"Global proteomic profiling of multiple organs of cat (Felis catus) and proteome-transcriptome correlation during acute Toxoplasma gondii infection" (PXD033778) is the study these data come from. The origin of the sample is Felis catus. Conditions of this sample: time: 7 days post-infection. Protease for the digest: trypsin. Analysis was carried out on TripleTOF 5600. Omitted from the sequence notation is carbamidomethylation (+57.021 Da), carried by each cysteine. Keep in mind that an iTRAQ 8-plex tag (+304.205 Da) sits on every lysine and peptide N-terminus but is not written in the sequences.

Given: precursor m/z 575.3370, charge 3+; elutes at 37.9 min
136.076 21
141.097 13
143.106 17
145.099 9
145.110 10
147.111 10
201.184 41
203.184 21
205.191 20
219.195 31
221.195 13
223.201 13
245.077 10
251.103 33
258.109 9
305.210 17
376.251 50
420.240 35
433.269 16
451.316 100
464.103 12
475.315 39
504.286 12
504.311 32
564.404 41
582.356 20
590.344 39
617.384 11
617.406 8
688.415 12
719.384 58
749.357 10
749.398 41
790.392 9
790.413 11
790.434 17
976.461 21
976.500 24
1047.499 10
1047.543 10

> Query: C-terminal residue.
Lysine [K].

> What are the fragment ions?
451.32 is y(1), 564.40 is y(2), 376.25 is b(1), 475.32 is b(2), 590.34 is b(3), 719.38 is b(4), 790.43 is b(5), 976.50 is b(7), 1047.54 is b(8), 245.08 is int. DE, 258.11 is int. AAD

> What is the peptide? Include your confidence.
AVDEAADALLK (0.99)

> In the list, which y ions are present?
y1 and y2.

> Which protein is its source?
MICOS complex subunit MIC60 (IMMT, A0ABI7VZU1), residues 286 to 296.

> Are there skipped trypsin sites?
No.

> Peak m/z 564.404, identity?
It is y(2) at m/z 564.404: the last 2 residues (LK), charge 1+.